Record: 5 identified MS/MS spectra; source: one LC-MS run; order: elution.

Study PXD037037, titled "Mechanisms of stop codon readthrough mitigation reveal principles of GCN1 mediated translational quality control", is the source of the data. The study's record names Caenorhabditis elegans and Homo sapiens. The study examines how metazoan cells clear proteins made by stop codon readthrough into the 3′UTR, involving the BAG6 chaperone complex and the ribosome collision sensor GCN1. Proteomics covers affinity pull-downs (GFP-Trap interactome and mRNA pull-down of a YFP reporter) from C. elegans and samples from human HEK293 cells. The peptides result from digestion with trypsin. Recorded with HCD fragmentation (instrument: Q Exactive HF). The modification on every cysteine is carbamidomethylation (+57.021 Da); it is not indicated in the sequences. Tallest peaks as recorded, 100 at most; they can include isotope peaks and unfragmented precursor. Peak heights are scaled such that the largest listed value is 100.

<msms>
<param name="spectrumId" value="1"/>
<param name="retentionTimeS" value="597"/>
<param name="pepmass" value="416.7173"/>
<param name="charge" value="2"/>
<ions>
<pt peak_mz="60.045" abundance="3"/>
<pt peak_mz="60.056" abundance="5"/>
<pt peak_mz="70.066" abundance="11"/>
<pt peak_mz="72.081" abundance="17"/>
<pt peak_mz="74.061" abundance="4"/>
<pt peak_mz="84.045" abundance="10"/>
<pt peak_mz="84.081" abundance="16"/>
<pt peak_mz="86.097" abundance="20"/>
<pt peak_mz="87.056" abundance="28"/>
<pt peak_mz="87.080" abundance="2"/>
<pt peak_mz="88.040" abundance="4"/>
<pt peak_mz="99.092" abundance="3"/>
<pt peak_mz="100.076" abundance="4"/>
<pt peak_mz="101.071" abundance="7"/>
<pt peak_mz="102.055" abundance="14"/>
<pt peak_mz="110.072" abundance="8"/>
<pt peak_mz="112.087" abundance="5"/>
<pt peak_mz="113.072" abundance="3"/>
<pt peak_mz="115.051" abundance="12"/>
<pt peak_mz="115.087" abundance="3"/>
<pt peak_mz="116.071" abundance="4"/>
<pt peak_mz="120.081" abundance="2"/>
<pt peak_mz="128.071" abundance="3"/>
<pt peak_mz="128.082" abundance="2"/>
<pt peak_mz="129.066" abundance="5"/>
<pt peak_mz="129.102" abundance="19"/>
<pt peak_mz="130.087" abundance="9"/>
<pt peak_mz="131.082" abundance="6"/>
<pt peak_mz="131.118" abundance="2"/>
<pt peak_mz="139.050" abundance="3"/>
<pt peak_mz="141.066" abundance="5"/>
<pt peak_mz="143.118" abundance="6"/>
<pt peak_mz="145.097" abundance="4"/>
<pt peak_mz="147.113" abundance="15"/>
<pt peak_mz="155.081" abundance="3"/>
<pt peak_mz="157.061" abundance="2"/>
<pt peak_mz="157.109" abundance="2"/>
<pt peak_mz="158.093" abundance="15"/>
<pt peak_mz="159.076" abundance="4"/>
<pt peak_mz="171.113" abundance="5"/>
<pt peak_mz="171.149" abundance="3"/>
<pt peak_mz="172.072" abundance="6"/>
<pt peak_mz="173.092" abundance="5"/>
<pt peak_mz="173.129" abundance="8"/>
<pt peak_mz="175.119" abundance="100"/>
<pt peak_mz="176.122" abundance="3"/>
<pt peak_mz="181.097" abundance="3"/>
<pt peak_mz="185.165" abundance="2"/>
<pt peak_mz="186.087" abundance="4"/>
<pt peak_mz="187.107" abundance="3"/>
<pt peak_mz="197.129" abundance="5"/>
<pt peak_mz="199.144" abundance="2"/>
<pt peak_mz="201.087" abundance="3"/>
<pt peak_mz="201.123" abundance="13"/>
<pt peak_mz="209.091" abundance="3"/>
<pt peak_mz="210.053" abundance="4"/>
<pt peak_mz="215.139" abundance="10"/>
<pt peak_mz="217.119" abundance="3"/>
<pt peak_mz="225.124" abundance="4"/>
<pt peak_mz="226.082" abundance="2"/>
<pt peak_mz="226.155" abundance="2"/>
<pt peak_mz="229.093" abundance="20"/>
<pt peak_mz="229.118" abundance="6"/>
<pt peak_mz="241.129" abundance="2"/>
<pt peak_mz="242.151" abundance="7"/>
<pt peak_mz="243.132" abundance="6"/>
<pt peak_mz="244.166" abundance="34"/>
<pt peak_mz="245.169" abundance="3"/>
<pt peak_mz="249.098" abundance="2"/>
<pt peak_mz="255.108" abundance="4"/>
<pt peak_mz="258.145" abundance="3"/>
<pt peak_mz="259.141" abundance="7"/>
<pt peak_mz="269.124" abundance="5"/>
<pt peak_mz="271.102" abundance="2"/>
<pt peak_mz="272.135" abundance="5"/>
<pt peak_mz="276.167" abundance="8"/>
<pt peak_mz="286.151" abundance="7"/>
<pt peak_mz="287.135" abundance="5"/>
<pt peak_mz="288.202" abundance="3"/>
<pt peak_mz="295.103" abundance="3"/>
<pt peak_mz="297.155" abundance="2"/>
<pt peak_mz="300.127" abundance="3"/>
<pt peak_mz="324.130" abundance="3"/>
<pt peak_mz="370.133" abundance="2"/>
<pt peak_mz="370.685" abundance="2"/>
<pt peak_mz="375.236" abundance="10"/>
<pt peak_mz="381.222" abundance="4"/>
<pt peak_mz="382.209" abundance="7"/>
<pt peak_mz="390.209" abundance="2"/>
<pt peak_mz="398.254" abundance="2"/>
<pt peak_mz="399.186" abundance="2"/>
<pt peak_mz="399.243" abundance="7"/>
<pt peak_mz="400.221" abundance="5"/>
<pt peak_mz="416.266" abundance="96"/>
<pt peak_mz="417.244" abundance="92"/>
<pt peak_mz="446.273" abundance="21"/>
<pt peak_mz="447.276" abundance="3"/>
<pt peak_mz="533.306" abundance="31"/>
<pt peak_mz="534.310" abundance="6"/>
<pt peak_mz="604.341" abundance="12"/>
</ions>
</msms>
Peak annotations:
- imm. S, 60.05
- imm. V, 72.08
- imm. T, 74.06
- a2, 87.06
- imm. R-NH3, 112.09
- b2, 115.05
- y1-H2O, 157.11
- y1-NH3, 158.09
- y1, 175.12
- y1 isotope, 176.12
- b3, 229.09
- internal SAV, 258.15
- y2-NH3, 259.14
- a4, 272.14
- y2, 276.17
- b4, 300.13
- b5-NH3, 370.13
- y3, 375.24
- y4, 446.27
- y4 isotope, 447.28
- y5, 533.31
- y5 isotope, 534.31
- y6, 604.34
Assignment: GGNASAVTR [99%]
Chemical formula: C32H57N13O13; Explained intensity: 35%; Backbone bonds with an ion: 7 of 8; From protein: Isocitrate dehydrogenase [NADP] (idh-1, H9G2T4); Residues: 404-412; Order taken from the database: none

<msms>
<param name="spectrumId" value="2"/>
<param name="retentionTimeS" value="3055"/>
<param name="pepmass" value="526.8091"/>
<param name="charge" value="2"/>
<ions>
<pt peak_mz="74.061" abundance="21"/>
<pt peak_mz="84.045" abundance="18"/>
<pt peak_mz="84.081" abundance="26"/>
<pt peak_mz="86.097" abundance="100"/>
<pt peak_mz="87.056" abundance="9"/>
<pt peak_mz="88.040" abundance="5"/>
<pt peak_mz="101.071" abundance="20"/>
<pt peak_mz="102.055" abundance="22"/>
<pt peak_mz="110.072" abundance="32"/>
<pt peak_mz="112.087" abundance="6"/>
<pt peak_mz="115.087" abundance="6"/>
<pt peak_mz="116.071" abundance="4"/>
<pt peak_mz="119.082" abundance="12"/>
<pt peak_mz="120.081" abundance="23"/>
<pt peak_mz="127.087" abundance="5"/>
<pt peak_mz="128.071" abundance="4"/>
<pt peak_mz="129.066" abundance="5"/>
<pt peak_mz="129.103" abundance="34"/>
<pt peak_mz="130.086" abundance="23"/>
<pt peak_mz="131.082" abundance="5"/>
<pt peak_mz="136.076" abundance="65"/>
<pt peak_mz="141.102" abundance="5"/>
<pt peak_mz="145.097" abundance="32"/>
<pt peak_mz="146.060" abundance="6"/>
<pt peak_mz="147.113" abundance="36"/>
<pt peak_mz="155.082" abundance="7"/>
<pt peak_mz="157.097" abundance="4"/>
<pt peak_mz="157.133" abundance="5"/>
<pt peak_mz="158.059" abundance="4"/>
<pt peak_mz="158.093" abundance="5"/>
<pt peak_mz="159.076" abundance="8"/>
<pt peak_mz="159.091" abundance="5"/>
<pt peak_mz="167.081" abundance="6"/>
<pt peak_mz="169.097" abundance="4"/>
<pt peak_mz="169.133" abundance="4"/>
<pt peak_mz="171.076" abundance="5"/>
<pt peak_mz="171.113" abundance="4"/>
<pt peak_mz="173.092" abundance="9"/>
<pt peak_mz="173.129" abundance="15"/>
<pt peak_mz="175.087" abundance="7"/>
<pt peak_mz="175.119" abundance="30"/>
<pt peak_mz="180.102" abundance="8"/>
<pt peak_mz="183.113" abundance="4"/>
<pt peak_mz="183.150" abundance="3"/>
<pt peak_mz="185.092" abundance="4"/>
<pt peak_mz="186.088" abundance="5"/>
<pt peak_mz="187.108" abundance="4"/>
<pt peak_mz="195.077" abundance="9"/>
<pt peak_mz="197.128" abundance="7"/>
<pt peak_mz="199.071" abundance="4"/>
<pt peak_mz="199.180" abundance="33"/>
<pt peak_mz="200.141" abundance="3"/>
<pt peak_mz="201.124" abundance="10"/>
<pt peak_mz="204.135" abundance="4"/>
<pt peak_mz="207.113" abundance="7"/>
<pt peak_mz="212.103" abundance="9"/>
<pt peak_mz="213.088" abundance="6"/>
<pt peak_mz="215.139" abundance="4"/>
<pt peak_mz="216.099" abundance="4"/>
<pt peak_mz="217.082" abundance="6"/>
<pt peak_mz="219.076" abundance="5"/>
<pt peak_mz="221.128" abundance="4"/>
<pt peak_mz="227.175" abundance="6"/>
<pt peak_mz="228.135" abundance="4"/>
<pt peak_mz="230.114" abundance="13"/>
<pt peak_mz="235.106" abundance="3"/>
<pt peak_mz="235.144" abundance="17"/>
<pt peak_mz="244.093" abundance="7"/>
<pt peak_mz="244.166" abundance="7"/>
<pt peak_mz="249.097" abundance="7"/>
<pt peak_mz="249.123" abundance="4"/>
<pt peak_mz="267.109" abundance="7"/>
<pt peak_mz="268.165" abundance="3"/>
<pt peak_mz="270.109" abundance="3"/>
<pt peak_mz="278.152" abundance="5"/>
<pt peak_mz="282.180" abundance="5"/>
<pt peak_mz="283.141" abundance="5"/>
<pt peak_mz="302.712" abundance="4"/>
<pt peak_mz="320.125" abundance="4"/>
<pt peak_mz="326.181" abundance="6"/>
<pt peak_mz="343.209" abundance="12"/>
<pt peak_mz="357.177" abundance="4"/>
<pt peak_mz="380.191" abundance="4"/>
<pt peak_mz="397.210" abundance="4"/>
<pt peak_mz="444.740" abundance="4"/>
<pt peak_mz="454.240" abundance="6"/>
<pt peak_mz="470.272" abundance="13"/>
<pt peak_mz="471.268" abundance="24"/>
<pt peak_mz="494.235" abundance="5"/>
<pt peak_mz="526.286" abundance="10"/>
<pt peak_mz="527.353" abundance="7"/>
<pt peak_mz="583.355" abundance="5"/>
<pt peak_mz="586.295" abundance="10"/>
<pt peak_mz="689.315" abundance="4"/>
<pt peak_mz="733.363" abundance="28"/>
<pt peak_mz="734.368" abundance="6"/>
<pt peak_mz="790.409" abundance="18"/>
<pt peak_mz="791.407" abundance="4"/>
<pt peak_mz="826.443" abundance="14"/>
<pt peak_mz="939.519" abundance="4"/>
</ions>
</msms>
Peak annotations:
- imm. E-H2O, 84.05
- imm. K-NH3, 84.08
- imm. L/I, 86.10
- imm. N, 87.06
- imm. E, 102.06
- imm. H, 110.07
- y1-H2O, 129.10
- y1-NH3, 130.09
- y1, 147.11
- a2, 199.18
- b2, 227.18
- internal LNE, 357.18
- internal EIH, 380.19
- y4, 470.27
- internal NEIH, 494.24
- b7-NH3, 790.41
- b7-NH3 isotope, 791.41
- y7, 826.44
- y8, 939.52
Assignment: LLNEIHSVK [95%]
Chemical formula: C47H81N13O14; Explained intensity: 37%; Backbone bonds with an ion: 4 of 8; From protein: Bromo domain-containing protein (bet-2, Q20947); Residues: 563-571; Order taken from the database: N3-I5, H6-V8

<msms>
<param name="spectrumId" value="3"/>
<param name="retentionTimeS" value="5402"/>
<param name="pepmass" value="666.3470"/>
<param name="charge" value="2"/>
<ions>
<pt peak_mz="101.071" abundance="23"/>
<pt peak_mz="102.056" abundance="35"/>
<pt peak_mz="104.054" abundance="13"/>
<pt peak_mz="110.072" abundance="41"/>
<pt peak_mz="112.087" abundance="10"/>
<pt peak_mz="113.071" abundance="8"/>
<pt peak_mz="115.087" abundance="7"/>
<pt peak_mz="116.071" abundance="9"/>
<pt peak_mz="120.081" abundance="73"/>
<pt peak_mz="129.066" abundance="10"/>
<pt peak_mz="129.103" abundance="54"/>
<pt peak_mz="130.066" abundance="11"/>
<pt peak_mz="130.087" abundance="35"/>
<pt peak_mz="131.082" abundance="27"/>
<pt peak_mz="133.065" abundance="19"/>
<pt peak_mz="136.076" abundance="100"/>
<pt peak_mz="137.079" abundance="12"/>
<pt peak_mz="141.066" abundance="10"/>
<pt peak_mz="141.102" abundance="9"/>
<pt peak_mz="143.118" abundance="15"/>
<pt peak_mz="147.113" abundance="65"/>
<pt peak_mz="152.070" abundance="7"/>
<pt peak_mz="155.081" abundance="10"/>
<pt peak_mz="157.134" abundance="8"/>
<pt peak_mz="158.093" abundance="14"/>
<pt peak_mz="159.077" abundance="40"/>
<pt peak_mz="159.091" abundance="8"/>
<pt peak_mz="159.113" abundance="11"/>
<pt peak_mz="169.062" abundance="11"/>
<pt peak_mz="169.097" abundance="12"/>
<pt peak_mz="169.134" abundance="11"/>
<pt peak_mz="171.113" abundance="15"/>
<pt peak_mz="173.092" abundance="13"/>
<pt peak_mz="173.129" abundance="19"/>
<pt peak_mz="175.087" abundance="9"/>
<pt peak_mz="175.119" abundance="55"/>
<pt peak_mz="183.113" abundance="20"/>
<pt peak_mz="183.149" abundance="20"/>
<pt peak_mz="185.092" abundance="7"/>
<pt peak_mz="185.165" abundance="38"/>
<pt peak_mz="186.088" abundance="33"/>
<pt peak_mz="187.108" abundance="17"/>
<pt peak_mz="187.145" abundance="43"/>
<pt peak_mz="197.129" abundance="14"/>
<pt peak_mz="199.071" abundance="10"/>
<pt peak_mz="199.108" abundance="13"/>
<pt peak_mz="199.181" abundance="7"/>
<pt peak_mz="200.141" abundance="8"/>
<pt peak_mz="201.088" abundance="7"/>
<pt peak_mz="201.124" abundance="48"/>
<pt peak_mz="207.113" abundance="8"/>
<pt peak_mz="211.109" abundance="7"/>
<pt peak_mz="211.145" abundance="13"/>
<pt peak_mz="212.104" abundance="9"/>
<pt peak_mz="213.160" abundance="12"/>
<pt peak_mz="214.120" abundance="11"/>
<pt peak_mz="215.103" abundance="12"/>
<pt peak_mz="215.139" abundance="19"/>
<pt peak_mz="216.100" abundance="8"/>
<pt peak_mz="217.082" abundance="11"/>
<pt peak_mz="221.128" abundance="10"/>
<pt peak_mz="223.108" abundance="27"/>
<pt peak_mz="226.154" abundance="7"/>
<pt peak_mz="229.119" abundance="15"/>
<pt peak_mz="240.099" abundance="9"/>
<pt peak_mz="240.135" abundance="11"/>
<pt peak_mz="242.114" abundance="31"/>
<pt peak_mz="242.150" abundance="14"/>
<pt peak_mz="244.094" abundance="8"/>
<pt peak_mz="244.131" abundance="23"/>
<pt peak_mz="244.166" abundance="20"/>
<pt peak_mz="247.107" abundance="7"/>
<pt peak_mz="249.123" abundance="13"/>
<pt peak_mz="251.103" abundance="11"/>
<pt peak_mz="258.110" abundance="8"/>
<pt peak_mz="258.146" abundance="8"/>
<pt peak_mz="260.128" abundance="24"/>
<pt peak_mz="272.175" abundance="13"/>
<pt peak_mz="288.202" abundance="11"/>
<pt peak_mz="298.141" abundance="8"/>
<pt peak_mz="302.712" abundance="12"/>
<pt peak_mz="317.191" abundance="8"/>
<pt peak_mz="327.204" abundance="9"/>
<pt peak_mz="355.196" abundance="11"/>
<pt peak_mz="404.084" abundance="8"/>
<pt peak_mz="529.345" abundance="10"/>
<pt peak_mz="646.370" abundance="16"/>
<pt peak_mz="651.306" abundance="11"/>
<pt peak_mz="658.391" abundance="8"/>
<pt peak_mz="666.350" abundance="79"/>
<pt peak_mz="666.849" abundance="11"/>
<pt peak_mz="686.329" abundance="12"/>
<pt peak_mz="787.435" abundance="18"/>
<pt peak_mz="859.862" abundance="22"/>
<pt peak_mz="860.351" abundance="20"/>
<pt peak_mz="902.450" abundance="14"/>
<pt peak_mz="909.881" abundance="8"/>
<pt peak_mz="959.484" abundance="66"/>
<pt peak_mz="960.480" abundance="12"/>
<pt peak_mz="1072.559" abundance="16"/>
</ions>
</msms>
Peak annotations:
- imm. Q, 101.07
- imm. E, 102.06
- imm. R-NH3, 112.09
- a2, 131.08
- b2-H2O, 141.07
- y1-NH3, 158.09
- b2, 159.08
- y1, 175.12
- b3-H2O, 242.11
- b3, 260.13
- y2, 288.20
- b4-H2O, 355.20
- y4, 529.35
- y5, 658.39
- precursor²⁺, 666.35
- precursor²⁺ isotope, 666.85
- y6, 787.44
- y7, 902.45
- y8, 959.48
- y8 isotope, 960.48
- y9, 1072.56
Assignment: SATLGDEEIQLR [99%]
Chemical formula: C55H94N16O22; Explained intensity: 28%; Backbone bonds with an ion: 9 of 11; From protein: Oxidation resistance protein 1 (lmd-3, H2L003); Residues: 294-305; Order taken from the database: S1-A2, I9-Q10

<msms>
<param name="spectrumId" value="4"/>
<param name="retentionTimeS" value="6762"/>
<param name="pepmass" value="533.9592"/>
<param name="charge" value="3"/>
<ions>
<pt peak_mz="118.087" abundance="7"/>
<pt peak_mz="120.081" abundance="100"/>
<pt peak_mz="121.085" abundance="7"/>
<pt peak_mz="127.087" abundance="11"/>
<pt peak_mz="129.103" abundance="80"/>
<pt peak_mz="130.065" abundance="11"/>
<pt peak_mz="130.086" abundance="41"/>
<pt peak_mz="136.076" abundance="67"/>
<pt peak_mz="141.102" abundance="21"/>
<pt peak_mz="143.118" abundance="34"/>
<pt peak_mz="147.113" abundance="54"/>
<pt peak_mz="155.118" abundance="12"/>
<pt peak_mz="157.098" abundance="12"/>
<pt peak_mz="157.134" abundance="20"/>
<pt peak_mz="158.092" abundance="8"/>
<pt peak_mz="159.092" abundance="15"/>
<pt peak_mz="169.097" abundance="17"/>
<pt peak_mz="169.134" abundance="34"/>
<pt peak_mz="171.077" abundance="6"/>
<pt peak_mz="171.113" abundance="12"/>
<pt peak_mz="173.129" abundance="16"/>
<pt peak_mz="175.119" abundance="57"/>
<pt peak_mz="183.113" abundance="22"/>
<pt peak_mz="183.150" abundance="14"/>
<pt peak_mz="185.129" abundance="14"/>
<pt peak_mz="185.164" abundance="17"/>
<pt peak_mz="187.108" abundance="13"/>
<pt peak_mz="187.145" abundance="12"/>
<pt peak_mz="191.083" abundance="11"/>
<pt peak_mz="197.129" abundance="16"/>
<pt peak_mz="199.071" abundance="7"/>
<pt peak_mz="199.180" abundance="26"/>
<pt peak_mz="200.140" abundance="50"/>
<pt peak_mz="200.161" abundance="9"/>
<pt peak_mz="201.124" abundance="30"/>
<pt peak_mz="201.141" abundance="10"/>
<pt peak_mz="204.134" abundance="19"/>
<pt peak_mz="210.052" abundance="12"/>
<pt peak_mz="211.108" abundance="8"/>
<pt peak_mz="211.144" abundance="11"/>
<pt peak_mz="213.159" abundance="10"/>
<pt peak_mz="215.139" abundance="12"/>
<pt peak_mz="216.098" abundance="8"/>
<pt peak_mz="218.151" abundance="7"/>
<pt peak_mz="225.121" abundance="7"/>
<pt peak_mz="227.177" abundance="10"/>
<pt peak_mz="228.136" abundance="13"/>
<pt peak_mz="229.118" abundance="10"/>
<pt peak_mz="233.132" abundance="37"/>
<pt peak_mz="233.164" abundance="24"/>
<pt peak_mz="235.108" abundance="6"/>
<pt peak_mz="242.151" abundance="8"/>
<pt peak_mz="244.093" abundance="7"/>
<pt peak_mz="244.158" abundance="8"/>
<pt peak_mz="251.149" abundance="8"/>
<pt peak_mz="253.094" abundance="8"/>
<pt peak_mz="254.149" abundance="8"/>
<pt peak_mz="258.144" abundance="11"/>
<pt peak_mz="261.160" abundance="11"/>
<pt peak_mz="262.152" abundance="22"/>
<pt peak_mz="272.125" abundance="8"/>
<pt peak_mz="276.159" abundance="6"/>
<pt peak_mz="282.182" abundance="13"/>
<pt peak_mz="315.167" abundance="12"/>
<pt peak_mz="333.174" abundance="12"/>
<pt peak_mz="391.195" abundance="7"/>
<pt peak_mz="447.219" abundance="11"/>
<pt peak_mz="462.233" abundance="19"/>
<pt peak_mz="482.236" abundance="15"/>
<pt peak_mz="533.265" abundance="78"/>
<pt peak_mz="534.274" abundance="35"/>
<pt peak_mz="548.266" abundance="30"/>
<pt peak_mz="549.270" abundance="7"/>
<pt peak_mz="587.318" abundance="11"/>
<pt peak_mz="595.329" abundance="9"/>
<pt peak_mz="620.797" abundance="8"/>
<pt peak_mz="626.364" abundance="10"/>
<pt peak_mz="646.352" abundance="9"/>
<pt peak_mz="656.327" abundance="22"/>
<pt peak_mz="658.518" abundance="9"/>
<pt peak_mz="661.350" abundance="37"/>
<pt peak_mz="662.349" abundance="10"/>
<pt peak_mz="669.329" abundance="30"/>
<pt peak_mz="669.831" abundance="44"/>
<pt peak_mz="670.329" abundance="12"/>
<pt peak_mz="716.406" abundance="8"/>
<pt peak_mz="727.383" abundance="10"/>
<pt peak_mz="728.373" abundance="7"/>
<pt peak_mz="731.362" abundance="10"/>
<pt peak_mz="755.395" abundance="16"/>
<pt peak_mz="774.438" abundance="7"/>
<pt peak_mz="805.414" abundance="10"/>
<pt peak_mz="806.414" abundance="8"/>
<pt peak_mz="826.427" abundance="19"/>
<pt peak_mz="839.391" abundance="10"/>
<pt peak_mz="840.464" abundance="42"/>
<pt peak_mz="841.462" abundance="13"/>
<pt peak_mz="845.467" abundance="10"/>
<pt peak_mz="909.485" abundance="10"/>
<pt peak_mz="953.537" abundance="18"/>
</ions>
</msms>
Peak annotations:
- y1-H2O, 129.10
- y1-NH3, 130.09
- y1, 147.11
- y2-NH3, 187.11
- y2, 204.13
- b5²⁺, 272.13
- y3-H2O, 315.17
- y3, 333.17
- y4, 447.22
- y5, 548.27
- y5 isotope, 549.27
- b6, 656.33
- y6, 661.35
- y6 isotope, 662.35
- b14²⁺, 727.38
- b7, 755.40
- y7, 774.44
- b8, 826.43
- y8, 845.47
Assignment: DSDKPIVAILTNEGK [99%]
Chemical formula: C69H118N18O25; Explained intensity: 23%; Backbone bonds with an ion: 10 of 14; From protein: Protein disulfide-isomerase (pdi-3, G5ED07); Residues: 310-324; Order taken from the database: D1-P5

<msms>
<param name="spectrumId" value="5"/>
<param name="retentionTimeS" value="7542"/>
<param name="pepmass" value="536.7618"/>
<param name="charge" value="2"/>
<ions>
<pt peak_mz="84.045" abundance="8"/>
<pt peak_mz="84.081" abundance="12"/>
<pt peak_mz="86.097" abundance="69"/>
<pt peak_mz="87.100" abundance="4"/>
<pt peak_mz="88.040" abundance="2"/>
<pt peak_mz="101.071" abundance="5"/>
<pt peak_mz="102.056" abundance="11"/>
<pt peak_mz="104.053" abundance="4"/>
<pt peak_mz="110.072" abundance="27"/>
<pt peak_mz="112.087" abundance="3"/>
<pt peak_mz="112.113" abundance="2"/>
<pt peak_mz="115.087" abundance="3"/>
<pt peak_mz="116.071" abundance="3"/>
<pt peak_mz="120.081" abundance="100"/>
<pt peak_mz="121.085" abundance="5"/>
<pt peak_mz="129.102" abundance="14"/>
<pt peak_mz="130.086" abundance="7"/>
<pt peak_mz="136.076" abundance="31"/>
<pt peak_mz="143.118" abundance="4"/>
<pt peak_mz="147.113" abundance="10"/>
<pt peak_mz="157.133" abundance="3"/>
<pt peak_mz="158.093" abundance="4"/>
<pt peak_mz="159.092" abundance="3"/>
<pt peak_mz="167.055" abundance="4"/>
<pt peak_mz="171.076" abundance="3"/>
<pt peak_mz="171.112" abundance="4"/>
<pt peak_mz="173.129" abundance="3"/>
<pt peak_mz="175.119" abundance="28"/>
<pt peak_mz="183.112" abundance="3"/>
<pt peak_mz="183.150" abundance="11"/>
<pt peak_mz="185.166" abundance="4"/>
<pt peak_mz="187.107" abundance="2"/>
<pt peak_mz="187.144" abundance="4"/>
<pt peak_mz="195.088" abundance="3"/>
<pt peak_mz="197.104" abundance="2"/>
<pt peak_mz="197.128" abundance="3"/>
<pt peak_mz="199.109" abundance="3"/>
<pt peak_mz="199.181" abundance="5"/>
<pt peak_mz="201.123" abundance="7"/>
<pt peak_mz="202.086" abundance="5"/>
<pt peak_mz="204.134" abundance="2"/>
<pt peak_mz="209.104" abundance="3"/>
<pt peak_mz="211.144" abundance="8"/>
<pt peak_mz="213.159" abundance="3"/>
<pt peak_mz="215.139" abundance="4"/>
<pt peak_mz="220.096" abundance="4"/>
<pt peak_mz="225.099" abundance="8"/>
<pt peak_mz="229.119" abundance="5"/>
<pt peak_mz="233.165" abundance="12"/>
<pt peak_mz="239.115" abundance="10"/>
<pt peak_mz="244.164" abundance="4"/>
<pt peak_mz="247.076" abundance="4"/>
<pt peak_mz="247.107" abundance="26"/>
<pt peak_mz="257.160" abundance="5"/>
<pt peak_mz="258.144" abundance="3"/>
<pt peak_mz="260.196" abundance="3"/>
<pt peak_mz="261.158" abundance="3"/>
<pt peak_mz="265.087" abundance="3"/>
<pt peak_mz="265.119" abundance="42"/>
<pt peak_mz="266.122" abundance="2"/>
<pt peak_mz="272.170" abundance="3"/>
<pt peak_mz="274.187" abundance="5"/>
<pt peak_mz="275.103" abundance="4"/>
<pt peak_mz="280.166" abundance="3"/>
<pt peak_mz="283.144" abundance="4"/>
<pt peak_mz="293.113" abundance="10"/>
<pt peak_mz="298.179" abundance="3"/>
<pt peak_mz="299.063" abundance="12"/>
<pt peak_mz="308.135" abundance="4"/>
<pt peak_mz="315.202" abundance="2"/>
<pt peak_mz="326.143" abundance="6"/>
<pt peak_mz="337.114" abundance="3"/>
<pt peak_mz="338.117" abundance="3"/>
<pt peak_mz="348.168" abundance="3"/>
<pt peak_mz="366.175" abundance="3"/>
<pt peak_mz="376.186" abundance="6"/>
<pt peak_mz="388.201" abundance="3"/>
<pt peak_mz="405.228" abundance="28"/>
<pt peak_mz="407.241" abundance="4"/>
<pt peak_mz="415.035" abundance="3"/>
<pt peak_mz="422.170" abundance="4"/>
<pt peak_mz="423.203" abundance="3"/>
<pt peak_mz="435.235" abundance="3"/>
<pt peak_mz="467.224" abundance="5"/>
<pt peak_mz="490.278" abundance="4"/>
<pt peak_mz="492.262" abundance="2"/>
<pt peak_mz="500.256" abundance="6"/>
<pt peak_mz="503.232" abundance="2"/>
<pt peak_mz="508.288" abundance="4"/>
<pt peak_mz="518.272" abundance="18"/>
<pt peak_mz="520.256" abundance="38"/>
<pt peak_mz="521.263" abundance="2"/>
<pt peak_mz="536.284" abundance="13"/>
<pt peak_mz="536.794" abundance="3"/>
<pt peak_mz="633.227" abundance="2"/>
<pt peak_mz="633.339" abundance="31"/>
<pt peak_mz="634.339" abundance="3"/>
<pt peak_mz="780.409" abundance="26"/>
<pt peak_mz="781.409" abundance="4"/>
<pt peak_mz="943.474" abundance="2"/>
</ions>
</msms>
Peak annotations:
- imm. E-H2O, 84.05
- imm. L/I, 86.10
- imm. L/I isotope, 87.10
- imm. D, 88.04
- a1, 102.06
- imm. M, 104.05
- imm. R-NH3, 112.09
- imm. F, 120.08
- imm. F isotope, 121.09
- imm. Y, 136.08
- y1-NH3, 158.09
- y1, 175.12
- internal LD-CO, 201.12
- internal LD, 229.12
- internal FL-CO, 233.17
- internal DM, 247.08
- y2-NH3, 257.16
- internal FL, 261.16
- a2, 265.12
- a2 isotope, 266.12
- y2, 274.19
- b2-H2O, 275.10
- b2, 293.11
- internal FLD, 376.19
- y3-NH3, 388.20
- y3, 405.23
- b3-H2O, 422.17
- y4-NH3, 503.23
- y4, 520.26
- y4 isotope, 521.26
- y5, 633.34
- y5 isotope, 634.34
- y6, 780.41
- y6 isotope, 781.41
- y7, 943.47
Assignment: EYFLDMVR [99%]
Chemical formula: C49H73N11O14S; Explained intensity: 60%; Backbone bonds with an ion: 7 of 7; From protein: DNA topoisomerase 2 top-2 (top-2, Q23670); Residues: 661-668; Order taken from the database: none